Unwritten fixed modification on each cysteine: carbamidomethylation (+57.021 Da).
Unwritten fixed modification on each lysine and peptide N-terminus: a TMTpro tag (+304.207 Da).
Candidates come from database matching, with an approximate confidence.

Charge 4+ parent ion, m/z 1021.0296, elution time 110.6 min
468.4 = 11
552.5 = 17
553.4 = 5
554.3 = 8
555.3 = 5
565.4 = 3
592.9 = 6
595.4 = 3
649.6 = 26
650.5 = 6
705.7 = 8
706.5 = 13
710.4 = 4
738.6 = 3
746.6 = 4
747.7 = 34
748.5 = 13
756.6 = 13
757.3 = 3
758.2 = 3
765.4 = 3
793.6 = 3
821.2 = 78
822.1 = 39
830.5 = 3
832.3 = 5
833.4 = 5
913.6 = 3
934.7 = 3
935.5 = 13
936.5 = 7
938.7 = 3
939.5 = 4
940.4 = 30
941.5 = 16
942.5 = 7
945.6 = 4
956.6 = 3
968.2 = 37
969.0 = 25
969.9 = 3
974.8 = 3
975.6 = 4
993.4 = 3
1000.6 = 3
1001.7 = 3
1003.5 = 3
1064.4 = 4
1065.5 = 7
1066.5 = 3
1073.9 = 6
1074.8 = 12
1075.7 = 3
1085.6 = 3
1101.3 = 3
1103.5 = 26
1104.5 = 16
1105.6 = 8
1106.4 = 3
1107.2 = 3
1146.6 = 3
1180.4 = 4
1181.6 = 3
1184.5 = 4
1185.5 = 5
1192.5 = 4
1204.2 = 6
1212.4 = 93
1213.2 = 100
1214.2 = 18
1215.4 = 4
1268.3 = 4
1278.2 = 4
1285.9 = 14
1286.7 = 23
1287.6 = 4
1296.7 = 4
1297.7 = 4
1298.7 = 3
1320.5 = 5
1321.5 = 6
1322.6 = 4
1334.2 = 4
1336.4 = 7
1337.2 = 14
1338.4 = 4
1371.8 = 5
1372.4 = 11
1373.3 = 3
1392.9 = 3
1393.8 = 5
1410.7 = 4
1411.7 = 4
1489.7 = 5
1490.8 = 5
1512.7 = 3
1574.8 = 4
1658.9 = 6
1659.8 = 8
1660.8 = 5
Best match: LGSNTYPFLLTFPDYLPCSVM[Oxidation]LQPAPQDSGK
Conf.: fairly confident
Modifications: oxidation on M21
Monoisotopic mass: 4080.0874 Da
Backbone bonds with an ion: 11 of 30
Residues the ladder does not order: L1-Y6, P7-F8, P13-L16, P17-Q23, P24-A25, P26-Q27, S29-K31
Fragment assignments: 595.4 is y3 | 710.4 is y4 | 935.5 is y6 | 468.4 is y6^2 | 1103.5 is y8 | 552.5 is y8^2 | 968.2 is y15^2 | 1212.4 is y19^2 | 1285.9 is y20^2 | 940.4 is b6 | 1184.5 is b8 | 1297.7 is b9 | 649.6 is b9^2 | 1410.7 is b10 | 756.6 is b11^2 | 1658.9 is b12 | 1659.8 is y13-H2O | 1286.7 is b20-H2O^2 | 936.5 is y6 iso1 | 941.5 is b6 iso1 | 1104.5 is y8 iso1 | 1298.7 is b9 iso1

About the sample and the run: This one is from Homo sapiens. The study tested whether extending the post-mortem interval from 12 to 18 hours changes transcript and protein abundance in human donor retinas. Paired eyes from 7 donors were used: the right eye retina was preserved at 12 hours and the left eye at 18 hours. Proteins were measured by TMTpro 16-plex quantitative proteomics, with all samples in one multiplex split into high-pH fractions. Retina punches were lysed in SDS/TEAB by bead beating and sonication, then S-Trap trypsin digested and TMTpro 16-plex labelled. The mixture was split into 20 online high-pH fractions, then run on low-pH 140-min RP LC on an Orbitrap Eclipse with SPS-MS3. Conditions of this sample: material: retina (macular punch inferior to fovea); mixed in multiplex: post-mortem interval 12 h and 18 h, 7 donors; fraction: high pH fraction 34% acetonitrile. Proteins were proteolysed with trypsin. For these measurements the instrument was Orbitrap Eclipse and fragmentation was done by CID. Fragment tolerance: 0.5 m/z.